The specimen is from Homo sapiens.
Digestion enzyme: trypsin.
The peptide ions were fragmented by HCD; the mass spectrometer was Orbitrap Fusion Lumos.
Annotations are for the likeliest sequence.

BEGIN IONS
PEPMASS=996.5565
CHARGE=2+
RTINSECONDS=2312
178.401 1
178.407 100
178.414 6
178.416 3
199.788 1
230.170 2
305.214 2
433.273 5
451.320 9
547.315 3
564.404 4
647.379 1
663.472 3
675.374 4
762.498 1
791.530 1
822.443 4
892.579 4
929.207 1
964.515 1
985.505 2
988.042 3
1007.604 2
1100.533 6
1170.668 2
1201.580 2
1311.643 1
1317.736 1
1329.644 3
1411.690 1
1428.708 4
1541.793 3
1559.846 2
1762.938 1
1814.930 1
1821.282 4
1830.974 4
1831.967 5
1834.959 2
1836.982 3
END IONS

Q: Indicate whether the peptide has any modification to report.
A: Yes, it has a TMTpro tag on the N-terminus and a TMTpro tag on K11.

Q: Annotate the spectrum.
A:
y1	451.320
y2	564.404
y3	663.472
y4	791.530
y5	892.579
y6	1007.604
y7	1170.668
y8	1317.736
y10	1559.846
b1	433.273
b2	547.315
b3	675.374
b4	822.443
b5	985.505
b6	1100.533
b7	1201.580
b8	1329.644
b9	1428.708
b10	1541.793
b9-NH3	1411.690
a3	647.379
prec-NH3(2+)	988.042
intact tag	305.214

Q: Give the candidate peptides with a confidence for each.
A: [+304.2071]-QNQFYDTQVIK[+304.2071] (confidence 99%)

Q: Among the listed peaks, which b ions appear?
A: b1, b2, b3, b4, b5, b6, b7, b8, b9 and b10.